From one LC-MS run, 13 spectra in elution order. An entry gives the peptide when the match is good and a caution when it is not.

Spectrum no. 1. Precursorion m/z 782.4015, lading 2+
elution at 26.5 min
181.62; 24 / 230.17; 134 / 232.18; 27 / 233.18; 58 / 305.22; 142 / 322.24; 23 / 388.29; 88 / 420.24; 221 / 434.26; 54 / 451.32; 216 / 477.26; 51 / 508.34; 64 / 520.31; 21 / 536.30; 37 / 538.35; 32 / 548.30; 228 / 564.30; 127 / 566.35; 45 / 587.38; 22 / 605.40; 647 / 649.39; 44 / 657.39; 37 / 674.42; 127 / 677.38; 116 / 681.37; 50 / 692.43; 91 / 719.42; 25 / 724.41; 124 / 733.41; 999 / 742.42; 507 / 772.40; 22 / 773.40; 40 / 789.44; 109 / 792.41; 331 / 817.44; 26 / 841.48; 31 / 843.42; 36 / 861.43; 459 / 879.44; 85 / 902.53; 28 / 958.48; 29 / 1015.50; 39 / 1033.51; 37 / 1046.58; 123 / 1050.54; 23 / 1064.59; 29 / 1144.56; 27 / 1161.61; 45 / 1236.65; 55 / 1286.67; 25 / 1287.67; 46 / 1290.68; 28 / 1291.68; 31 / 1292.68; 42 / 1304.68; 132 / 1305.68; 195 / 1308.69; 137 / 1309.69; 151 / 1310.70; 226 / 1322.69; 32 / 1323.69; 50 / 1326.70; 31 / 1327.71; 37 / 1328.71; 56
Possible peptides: no confident match

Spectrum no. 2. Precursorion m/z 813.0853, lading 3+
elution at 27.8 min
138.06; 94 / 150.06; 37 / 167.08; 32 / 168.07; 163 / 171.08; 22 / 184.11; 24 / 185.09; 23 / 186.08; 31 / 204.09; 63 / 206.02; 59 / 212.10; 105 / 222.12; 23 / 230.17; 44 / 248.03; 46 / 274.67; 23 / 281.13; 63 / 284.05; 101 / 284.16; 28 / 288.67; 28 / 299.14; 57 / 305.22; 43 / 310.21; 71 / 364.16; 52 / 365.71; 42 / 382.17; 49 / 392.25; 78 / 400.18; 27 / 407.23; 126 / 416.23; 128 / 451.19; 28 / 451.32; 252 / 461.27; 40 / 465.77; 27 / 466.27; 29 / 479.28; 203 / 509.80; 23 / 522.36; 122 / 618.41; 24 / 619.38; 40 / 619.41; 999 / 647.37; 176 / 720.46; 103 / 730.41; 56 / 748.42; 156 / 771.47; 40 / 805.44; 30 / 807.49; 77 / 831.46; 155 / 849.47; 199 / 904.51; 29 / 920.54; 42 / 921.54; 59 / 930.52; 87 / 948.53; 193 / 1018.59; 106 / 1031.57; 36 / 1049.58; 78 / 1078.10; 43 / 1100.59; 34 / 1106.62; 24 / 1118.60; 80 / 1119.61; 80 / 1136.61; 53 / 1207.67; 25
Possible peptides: unknown

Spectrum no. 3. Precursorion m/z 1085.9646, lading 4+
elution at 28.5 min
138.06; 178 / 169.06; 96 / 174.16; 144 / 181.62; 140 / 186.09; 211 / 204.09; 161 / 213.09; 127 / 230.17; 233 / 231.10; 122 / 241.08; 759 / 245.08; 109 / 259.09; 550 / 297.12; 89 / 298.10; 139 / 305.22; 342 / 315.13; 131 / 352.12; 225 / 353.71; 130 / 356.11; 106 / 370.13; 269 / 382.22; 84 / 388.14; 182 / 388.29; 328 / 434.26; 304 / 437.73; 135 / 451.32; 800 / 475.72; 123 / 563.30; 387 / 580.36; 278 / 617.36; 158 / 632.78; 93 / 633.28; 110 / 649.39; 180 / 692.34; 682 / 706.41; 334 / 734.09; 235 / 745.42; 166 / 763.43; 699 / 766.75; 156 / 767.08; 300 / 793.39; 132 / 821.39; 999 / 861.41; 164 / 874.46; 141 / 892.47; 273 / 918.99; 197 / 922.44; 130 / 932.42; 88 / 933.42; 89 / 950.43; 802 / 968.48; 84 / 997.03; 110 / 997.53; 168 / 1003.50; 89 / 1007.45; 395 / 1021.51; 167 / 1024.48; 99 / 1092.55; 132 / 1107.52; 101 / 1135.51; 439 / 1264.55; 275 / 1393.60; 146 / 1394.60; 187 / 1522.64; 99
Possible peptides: not identified

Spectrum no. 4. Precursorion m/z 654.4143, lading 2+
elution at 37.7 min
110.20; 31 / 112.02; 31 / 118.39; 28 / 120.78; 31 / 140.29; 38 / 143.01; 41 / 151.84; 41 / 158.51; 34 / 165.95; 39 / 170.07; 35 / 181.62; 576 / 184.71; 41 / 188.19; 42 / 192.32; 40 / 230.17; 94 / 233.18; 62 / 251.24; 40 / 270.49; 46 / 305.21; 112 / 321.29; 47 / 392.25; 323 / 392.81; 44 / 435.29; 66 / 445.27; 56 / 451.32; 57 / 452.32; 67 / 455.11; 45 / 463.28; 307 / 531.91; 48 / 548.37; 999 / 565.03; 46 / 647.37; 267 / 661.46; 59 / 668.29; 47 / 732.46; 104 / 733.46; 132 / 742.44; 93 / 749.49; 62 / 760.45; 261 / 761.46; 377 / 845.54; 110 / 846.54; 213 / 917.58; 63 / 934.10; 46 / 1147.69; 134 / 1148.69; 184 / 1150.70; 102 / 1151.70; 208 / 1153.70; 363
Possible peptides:
  (tmtpro)-SAPSIPK(tmtpro) [favoured, 65%]
Annotated peaks: y2 = 548.37 | b1 = 392.25 | b2 = 463.28 | b4 = 647.37 | b5 = 760.45 | tag ion = 305.21 | y5 = 845.54 | a5 = 732.46 | b5-H2O = 742.44 | a2 = 435.29 | y3 = 661.46 | y1 = 451.32 | b2-H2O = 445.27

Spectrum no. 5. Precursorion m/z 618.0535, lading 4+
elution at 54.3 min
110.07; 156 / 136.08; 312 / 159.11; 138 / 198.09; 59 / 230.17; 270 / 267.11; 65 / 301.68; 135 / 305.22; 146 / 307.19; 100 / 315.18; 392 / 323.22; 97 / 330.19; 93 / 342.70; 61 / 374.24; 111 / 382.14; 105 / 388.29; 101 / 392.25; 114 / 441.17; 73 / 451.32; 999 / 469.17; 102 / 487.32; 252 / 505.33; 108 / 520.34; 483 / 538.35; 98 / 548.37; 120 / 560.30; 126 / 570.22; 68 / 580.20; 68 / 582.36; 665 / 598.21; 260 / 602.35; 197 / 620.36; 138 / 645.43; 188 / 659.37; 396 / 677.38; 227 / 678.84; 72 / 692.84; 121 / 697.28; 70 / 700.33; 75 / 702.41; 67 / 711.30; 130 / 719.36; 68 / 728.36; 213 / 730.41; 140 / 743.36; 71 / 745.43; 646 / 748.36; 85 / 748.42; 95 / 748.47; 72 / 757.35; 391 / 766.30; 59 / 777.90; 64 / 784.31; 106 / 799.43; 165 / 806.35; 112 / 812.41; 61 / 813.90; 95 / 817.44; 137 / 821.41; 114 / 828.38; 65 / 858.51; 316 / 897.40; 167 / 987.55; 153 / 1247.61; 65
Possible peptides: no reliable match

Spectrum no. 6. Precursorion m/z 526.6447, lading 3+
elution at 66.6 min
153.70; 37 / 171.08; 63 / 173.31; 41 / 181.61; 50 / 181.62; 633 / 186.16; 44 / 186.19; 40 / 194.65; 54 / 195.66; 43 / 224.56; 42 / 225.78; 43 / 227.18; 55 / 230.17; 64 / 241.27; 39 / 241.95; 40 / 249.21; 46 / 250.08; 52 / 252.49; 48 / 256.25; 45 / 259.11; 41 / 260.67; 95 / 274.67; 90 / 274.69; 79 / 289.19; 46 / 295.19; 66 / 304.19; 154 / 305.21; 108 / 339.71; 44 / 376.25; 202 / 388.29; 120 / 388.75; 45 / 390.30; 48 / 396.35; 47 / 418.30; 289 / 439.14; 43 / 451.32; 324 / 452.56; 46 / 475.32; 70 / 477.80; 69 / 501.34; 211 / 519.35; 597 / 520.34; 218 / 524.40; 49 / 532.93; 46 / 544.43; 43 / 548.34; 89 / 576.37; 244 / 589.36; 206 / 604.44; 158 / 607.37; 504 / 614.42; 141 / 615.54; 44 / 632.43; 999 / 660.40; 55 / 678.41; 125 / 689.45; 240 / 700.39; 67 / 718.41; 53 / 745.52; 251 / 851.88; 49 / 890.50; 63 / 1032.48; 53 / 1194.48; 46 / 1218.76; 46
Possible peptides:
  (tmtpro)-ITLLQSS(ph)K(tmtpro) [probable, 90%]
Molecular formula: C55[13C]14H123N12[15N]4O22P
Cleavages seen: 5 of 7
Order not fixed by the main ion series: Q5-S7
Annotated peaks: b3 = 632.43 | b2 = 519.35 | y3-H3PO4 = 607.37 | y1 = 451.32 | b1 = 418.30 | b4 = 745.52 | y2-H3PO4 = 520.34 | b2-H2O = 501.34 | a3 = 604.44 | y3-H3PO4^2 = 304.19 | b3-H2O = 614.42 | tag ion = 305.21 | y2-H3PO4^2 = 260.67 | internal LL = 227.18 | a1 = 390.30

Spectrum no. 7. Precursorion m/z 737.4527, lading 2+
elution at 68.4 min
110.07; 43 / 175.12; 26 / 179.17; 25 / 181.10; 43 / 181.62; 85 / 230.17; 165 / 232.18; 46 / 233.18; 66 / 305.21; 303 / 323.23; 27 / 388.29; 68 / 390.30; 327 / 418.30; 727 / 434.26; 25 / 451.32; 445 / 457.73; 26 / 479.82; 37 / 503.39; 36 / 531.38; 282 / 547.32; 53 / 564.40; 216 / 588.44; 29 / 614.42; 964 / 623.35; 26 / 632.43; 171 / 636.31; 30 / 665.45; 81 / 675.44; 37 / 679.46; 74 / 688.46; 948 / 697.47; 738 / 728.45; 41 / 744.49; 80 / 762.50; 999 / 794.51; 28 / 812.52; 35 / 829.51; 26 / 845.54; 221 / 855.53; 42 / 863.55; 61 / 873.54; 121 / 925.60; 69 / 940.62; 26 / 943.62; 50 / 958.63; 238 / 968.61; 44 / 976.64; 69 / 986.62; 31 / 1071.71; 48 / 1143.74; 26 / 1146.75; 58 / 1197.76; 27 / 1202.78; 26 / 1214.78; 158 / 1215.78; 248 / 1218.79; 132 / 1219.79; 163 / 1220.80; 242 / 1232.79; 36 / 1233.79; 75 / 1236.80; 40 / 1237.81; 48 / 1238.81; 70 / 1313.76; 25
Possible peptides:
  (tmtpro)-ILT(ph)PTLK(tmtpro) [uncertain, 50%]
  (tmtpro)-LLT(ph)PTLK(tmtpro) [uncertain, 50%]
Annotated peaks, taking the likeliest candidate: y4 = 762.50 | b3-H3PO4 = 614.42 | precursor-H3PO4^2 = 688.46 | b1 = 418.30 | y1 = 451.32 | a1 = 390.30 | tag ion = 305.21 | b2 = 531.38 | y6-H3PO4 = 958.63 | y5-H3PO4 = 845.54 | y2 = 564.40 | y3 = 665.45 | y4-H2O = 744.49 | b6-H3PO4 = 925.60 | precursor-H2O^2 = 728.45 | y6-H3PO4^2 = 479.82 | a2 = 503.39 | b5-H3PO4 = 812.52

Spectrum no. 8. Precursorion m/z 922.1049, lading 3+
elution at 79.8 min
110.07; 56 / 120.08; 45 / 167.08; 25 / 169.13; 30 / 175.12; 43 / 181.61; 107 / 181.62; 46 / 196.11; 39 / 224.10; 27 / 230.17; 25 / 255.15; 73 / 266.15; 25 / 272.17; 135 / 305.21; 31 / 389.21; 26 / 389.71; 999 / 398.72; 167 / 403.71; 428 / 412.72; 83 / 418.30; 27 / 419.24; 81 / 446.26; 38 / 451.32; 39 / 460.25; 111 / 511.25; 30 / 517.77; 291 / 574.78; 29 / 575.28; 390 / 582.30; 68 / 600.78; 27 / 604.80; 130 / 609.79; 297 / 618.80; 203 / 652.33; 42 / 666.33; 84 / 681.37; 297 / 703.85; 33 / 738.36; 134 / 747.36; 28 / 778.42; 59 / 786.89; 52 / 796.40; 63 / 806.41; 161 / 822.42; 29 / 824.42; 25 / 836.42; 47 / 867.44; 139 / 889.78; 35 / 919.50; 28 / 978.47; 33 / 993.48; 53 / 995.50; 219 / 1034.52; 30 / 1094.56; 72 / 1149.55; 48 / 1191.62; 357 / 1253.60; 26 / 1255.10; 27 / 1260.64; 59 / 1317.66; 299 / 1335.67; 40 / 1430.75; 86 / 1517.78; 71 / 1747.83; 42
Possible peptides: not identified

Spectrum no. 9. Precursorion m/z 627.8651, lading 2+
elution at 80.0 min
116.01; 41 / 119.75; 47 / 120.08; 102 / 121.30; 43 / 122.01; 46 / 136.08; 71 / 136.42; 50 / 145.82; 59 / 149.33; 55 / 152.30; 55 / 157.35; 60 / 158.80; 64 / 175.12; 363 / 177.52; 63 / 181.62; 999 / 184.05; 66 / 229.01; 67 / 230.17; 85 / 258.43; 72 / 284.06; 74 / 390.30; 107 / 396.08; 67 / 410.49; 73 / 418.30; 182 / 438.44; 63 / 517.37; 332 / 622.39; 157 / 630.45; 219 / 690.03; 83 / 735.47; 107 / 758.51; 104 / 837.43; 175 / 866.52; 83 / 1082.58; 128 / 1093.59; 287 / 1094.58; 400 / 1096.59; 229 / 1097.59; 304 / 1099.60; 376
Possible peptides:
  (tmtpro)-IFGLMVDR [favoured, 75%]
Annotated peaks: y1 = 175.12 | b1 = 418.30 | y7 = 837.43 | b3 = 622.39 | b4 = 735.47 | a1 = 390.30 | imm. F = 120.08 | b5 = 866.52

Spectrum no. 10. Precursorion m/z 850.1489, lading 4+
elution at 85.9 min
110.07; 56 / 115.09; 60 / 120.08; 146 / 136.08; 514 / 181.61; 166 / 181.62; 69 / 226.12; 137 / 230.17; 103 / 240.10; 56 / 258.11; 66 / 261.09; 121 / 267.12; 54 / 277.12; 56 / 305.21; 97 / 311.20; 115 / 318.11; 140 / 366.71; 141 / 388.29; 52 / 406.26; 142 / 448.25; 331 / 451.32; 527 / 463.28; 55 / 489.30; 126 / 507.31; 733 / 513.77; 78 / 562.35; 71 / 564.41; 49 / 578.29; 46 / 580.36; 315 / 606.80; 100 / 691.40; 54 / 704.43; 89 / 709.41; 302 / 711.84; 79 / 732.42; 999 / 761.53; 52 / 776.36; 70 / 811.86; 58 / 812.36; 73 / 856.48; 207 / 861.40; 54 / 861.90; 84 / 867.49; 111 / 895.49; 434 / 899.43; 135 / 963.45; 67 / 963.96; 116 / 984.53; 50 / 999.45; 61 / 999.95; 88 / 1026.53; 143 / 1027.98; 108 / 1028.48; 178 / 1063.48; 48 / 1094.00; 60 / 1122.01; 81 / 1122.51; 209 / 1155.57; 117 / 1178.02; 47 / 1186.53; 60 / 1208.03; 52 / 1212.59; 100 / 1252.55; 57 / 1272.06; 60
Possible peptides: no peptide assigned

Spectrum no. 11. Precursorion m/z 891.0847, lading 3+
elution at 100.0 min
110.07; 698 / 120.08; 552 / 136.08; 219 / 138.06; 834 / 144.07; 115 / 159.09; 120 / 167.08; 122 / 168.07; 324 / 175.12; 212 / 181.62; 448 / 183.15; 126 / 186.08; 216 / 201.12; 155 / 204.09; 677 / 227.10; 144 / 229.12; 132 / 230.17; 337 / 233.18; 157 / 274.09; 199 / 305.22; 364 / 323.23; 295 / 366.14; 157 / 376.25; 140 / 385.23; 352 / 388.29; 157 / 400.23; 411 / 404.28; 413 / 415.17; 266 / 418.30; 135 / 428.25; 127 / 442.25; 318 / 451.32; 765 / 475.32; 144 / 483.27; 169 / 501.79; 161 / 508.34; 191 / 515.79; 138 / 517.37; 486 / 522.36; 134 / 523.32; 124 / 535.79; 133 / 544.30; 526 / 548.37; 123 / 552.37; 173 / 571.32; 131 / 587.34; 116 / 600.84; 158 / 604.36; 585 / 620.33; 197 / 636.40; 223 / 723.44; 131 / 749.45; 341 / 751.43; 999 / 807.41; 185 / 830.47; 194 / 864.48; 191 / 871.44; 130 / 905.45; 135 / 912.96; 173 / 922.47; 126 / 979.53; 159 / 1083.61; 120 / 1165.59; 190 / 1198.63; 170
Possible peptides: no confident match

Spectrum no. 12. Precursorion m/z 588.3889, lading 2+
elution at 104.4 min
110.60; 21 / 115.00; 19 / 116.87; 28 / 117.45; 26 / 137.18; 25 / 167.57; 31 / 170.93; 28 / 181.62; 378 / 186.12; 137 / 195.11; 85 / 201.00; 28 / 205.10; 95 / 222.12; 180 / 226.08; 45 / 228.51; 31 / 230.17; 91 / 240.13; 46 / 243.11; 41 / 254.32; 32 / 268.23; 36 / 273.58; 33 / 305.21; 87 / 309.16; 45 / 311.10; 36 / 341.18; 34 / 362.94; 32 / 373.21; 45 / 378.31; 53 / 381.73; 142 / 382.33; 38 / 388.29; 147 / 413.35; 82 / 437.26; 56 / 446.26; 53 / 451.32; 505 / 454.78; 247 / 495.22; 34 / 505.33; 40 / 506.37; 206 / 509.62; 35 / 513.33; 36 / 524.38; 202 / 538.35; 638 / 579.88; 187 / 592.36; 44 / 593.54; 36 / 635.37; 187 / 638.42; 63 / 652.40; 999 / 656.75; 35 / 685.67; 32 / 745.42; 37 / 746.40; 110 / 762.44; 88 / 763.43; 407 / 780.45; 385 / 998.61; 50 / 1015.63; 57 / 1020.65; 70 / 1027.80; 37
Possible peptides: no peptide assigned

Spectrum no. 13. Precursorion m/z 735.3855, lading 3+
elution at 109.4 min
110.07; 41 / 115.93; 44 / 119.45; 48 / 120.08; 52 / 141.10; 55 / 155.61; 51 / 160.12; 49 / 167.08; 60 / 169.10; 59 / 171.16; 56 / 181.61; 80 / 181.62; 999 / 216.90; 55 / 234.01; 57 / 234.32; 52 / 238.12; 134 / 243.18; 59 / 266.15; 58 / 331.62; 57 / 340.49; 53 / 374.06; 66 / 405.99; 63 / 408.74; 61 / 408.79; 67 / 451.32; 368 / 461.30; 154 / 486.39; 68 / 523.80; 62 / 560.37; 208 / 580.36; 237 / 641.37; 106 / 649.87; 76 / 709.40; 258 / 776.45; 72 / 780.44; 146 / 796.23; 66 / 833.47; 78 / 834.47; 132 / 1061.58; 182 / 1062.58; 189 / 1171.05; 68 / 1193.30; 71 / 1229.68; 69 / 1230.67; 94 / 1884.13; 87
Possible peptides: no confident match

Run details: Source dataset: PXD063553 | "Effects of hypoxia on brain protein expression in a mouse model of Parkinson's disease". The origin of the sample is Mus musculus. Substantia nigra lysed in urea/SDS EPPS buffer, reduced, alkylated, SP3 cleanup, Lys-C/trypsin digestion, TMTpro labelling and pooling; Fe-NTA phosphopeptide enrichment, flow-through for total proteome with basic reversed-phase fractionation; Orbitrap Fusion Lumos/Eclipse LC-MS/MS. Recorded for this sample: strain: C57BL/6J; material: substantia nigra; extract: phosphopeptide enrichment (Fe-NTA); method: TMTpro multiplex, Orbitrap LC-MS/MS; mixed conditions: alpha-synuclein monomer or preformed fibril injection, normoxia (21% oxygen) or hypoxia (11% oxygen). The protein sample was treated with trypsin for digestion. The data were collected using HCD fragmentation.